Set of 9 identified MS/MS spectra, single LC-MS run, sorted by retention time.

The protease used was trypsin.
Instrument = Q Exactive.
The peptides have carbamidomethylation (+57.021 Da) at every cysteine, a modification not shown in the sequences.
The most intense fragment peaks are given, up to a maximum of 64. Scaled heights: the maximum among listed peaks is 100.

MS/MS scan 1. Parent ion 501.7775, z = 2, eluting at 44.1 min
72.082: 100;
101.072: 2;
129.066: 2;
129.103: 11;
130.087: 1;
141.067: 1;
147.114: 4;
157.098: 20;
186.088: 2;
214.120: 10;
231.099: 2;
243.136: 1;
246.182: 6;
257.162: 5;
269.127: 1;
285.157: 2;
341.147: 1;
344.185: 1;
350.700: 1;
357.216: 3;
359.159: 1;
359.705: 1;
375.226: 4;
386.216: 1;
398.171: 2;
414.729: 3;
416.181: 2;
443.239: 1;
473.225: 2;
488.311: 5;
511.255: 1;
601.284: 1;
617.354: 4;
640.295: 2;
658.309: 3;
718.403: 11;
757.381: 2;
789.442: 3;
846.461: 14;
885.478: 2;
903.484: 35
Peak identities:
  72.082 imm V
  101.072 GA-CO internal
  129.066 GA internal
  129.103 a2
  130.087 y1-NH3
  147.114 y1
  157.098 b2
  186.088 GGA internal
  214.120 b3
  231.099 TE internal
  243.136 EI internal
  246.182 y2
  257.162 a4
  285.157 b4
  344.185 TEI internal
  350.700 y6-H2O++
  357.216 y3-H2O
  359.159 GATE internal
  359.705 y6++
  375.226 y3
  386.216 y7-H2O++
  414.729 y8-H2O++
  443.239 y9-H2O++
  473.225 TEIE internal
  488.311 y4
  617.354 y5
  718.403 y6
  757.381 b8
  789.442 y7
  846.461 y8
  885.478 y9-H2O
  903.484 y9
Sequences that fit:
- VGGATEIEVK (high)
- VGGATELEVK (very low)
Mass alone cannot separate the I and L versions.
Cleavages seen: 9 of 9

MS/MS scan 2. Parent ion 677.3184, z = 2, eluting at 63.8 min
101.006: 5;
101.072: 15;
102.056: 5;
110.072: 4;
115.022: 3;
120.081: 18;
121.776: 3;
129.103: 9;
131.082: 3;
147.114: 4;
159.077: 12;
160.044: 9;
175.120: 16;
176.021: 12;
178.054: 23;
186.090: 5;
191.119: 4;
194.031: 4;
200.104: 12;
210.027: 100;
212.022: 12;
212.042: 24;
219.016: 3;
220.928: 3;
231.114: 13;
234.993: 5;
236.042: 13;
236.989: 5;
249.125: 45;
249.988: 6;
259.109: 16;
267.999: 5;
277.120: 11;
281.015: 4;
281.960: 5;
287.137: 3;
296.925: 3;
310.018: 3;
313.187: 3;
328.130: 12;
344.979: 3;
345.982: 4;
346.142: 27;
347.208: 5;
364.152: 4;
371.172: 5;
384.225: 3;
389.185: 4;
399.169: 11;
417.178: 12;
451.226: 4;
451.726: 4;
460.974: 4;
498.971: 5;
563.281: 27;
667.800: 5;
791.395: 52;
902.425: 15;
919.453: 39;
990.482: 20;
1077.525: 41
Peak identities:
  101.072 imm Q
  102.056 a1
  120.081 imm F
  131.082 SA-CO internal
  159.077 SA internal
  175.120 y1
  200.104 AQ internal
  249.125 a2
  259.109 b2-H2O
  277.120 b2
  287.137 SAQ internal
  313.187 AQI internal
  346.142 b3-H2O
  347.208 y3
  364.152 b3
  417.178 b4-H2O
  451.226 y8-H2O++
  451.726 y8-H2O++ M+1
  563.281 y5
  791.395 y7
  902.425 y8-NH3
  919.453 y8
  990.482 y9
  1077.525 y10
Sequences that fit:
- EFSAQIDSETAR (very high)
Cleavages seen: 7 of 11

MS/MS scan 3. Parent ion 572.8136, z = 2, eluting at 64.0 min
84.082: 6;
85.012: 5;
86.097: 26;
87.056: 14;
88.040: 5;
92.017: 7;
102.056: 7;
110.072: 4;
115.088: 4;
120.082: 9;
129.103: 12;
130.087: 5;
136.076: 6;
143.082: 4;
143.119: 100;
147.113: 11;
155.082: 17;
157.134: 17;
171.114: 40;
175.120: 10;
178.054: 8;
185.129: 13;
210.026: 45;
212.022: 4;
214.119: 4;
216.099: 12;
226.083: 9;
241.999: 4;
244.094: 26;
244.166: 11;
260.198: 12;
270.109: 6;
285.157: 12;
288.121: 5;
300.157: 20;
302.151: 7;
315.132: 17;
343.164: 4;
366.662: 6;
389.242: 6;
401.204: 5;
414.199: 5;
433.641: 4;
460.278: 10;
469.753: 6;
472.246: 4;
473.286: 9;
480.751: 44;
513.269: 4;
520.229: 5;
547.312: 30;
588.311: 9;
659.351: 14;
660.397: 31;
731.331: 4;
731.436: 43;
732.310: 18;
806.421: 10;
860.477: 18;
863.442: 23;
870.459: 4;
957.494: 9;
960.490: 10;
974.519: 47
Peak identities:
  84.082 imm K-NH3
  86.097 imm L/I
  87.056 imm N
  102.056 imm E
  129.103 y1-H2O
  130.087 y1-NH3
  143.119 a2
  147.113 y1
  157.134 AL-CO internal
  171.114 b2
  185.129 AL internal
  214.119 VN internal
  216.099 NE-CO internal
  226.083 NE-H2O internal
  244.094 NE internal
  260.198 y2
  270.109 SAE-H2O internal
  285.157 b3
  288.121 SAE internal
  315.132 NEA internal
  343.164 VNE internal
  389.242 y3
  401.204 EALS internal
  414.199 b4
  460.278 y4
  547.312 y5
  660.397 y6
  731.436 y7
  860.477 y8
  957.494 y9-NH3
  974.519 y9
Sequences that fit:
- AVNEALSAELK (very high)
Cleavages seen: 9 of 10

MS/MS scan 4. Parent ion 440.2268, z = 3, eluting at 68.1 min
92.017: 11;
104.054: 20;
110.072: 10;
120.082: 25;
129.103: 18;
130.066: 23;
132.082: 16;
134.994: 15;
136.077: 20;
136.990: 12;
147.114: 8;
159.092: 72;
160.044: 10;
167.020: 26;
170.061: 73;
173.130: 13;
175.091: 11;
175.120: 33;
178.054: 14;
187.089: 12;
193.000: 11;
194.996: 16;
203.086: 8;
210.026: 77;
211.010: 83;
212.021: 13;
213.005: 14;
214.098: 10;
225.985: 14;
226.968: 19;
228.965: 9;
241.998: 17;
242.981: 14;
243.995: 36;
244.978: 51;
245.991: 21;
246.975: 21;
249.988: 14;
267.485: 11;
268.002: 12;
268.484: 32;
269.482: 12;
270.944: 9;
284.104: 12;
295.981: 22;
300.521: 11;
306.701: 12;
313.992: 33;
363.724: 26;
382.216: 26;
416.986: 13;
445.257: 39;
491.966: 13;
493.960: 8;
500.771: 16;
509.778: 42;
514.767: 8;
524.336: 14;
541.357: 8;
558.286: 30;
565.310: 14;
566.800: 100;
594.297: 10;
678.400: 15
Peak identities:
  136.077 imm Y
  159.092 imm W
  175.120 y1
  284.104 b2-NH3
  306.701 y5++
  363.724 y6++
  445.257 y7++
  500.771 y8-H2O++
  509.778 y8++
  524.336 y4-NH3
  541.357 y4
  558.286 y9-NH3++
  566.800 y9++
Sequences that fit:
- WNEYNAPLRR (very high)
Cleavages seen: 7 of 9

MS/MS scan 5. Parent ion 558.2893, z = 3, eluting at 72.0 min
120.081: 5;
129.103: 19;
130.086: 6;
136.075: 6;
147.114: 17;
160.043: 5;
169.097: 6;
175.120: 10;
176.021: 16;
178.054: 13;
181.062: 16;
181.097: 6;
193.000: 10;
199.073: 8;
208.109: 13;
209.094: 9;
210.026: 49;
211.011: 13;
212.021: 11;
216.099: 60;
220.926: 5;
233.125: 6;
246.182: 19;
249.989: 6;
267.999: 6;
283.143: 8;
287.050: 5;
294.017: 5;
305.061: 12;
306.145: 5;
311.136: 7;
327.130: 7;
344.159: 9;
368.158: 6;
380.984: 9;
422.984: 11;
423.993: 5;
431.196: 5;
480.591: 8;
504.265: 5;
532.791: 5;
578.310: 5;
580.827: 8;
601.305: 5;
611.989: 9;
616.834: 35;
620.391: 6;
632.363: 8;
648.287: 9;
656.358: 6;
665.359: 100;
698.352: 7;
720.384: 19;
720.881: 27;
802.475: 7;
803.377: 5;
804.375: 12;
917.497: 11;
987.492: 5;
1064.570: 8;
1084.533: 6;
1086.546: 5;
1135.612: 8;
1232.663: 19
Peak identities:
  120.081 imm F
  129.103 y1-H2O
  130.086 y1-NH3
  147.114 y1
  169.097 PA internal
  199.073 b2-NH3
  216.099 b2
  246.182 y2
  327.130 b3-NH3
  344.159 b3
  431.196 PAFD internal
  504.265 y4
  532.791 y9++
  601.305 PAFDAV internal
  616.834 y11++
  632.363 y5
  656.358 y12-H2O++
  665.359 y12++
  720.384 y13-H2O++
  720.881 y13-NH3++
  802.475 y7
  917.497 y8
  1064.570 y9
  1135.612 y10
  1232.663 y11
Sequences that fit:
- SQQPPAFDAVKEEVK (very high)
Cleavages seen: 11 of 14

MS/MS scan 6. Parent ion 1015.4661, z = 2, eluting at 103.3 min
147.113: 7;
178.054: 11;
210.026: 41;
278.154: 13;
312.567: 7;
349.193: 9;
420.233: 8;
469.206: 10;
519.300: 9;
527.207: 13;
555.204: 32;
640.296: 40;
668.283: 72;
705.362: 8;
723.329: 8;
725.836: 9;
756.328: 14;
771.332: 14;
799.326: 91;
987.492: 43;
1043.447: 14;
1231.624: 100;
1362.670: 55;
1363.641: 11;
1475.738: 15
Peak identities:
  147.113 y1
  278.154 y2
  349.193 y3
  420.233 y4
  469.206 PNAAD internal
  519.300 y5
  527.207 a5
  555.204 b5
  668.283 b6
  705.362 y7
  756.328 b14++
  771.332 a7
  799.326 b7
  987.492 y10
  1043.447 b9
  1231.624 y12
  1362.670 y13
  1475.738 y14
Sequences that fit:
- AGECHLMPFPNAADVAAMK (very high)
Cleavages seen: 10 of 18

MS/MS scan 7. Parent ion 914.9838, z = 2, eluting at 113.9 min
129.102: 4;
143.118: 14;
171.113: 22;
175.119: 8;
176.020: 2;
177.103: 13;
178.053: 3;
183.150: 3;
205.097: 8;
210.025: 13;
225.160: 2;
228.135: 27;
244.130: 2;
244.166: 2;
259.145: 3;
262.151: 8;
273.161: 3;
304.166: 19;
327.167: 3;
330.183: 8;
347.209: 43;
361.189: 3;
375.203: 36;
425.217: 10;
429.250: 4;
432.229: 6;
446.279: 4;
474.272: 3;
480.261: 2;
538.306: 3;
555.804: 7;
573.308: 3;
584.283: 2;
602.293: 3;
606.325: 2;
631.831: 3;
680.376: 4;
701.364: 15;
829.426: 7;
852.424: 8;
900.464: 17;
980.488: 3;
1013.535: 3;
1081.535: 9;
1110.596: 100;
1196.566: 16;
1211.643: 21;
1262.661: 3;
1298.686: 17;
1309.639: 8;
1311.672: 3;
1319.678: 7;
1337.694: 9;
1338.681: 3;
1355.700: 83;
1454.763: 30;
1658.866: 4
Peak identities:
  143.118 a2
  171.113 b2
  175.119 y1
  177.103 GF-CO internal
  205.097 GF internal
  228.135 b3
  244.130 VGS internal
  262.151 y2
  304.166 VGF internal
  347.209 a4
  361.189 GFVG internal
  375.203 b4
  425.217 y3
  446.279 a5
  474.272 b5
  538.306 y4
  555.804 y9++
  573.308 PIAQY internal
  606.325 y10++
  701.364 y5
  829.426 y6
  900.464 y7
  1013.535 y8
  1110.596 y9
  1211.643 y10
  1298.686 y11
  1337.694 y12-H2O
  1338.681 y12-NH3
  1355.700 y12
  1454.763 y13
  1658.866 y15
Sequences that fit:
- AVGFVGSTPIAQYIYSR (very high)
Cleavages seen: 15 of 16

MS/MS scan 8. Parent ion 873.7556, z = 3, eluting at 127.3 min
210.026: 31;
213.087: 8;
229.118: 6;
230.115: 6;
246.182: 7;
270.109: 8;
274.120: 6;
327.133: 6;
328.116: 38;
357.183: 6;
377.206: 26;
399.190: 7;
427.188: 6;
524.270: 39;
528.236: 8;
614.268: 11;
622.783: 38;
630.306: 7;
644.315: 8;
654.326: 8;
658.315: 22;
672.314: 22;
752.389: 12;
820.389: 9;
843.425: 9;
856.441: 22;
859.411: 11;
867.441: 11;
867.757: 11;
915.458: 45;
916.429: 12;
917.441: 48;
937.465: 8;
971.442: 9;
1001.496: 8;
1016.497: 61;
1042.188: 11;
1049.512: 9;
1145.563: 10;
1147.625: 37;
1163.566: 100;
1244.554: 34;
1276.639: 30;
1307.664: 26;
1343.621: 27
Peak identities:
  213.087 PD internal
  229.118 EV internal
  274.120 b2
  328.116 PDD internal
  377.206 y3
  427.188 PDDV internal
  524.270 y4
  614.268 b11-NH3++
  622.783 b11++
  672.314 b12++
  752.389 y6
  867.757 p-H2O+++
  915.458 y7
  917.441 b8
  1016.497 y8
  1145.563 y9-H2O
  1163.566 y9
  1244.554 b11
  1276.639 y10
  1343.621 b12
Sequences that fit:
- WSDGKEITPDDVIFTYEVFTEK (high)
Cleavages seen: 10 of 21

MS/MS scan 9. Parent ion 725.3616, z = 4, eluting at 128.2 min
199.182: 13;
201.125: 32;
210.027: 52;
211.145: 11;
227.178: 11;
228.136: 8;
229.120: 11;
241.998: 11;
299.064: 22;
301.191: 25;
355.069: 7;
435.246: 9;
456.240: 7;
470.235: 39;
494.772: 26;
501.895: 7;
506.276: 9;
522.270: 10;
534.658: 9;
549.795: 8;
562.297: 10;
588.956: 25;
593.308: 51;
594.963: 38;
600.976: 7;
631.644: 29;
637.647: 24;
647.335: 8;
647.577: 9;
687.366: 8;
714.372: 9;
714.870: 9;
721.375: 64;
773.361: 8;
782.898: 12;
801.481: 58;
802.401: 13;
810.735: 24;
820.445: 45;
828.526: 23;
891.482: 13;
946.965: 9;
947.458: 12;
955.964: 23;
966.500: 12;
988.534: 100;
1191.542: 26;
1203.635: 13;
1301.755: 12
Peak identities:
  201.125 SL internal
  228.136 VQ internal
  229.120 ID internal
  470.235 b9++
  494.772 y9++
  506.276 y4
  522.270 b14+++
  549.795 y10-H2O++
  593.308 y5
  594.963 b16+++
  637.647 b17+++
  714.372 b13++
  714.870 b13++ M+1
  721.375 y6
  782.898 b14++
  802.401 b8
  820.445 y7
  891.482 y8
  946.965 b17-H2O++
  947.458 b17-NH3++
  955.964 b17++
  988.534 y9
  1203.635 y11
Sequences that fit:
- ASTKVDEAHIFIDHMSQPAVQSLMSR (high)
Cleavages seen: 12 of 25